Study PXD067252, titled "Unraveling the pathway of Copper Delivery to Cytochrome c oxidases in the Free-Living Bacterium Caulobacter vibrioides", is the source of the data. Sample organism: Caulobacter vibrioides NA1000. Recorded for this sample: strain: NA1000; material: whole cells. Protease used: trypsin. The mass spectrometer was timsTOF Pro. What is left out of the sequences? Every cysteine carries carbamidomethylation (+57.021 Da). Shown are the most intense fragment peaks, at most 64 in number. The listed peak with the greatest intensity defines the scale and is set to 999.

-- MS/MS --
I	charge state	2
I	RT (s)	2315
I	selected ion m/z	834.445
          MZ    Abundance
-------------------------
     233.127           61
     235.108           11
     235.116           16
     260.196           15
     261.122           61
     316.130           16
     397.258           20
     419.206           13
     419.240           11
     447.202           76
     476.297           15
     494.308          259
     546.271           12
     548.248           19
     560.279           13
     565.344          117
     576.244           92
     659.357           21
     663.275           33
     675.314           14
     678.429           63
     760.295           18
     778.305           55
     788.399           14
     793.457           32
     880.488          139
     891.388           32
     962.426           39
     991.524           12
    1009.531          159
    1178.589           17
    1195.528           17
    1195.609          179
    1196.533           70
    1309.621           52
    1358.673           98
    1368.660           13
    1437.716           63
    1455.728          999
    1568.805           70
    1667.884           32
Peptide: VLPYWESDIAPHLK (high)
Modifications: none | Calculated monoisotopic mass: 1666.8719 Da | Explained intensity: 89% | Bond coverage: 12 of 13 | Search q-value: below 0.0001 | Measured neutral mass: 1666.875 Da
Explained peaks: 233.127 is internal PY-28, 260.196 is y2, 261.122 is internal PY, 316.130 is internal WE, 397.258 is y3, 419.240 is internal IAPH, 447.202 is internal PYW, 476.297 is y4-18, 494.308 is y4, 565.344 is y5, 576.244 is internal PYWE, 659.357 is b5, 663.275 is internal PYWES, 678.429 is y6, 778.305 is internal PYWESD, 788.399 is b6, 793.457 is y7, 880.488 is y8, 991.524 is y9-18, 1009.531 is y9, 1178.589 is y10-17, 1195.609 is y10, 1358.673 is y11, 1437.716 is y12-18, 1455.728 is y12, 1568.805 is y13, 1667.884 is precursor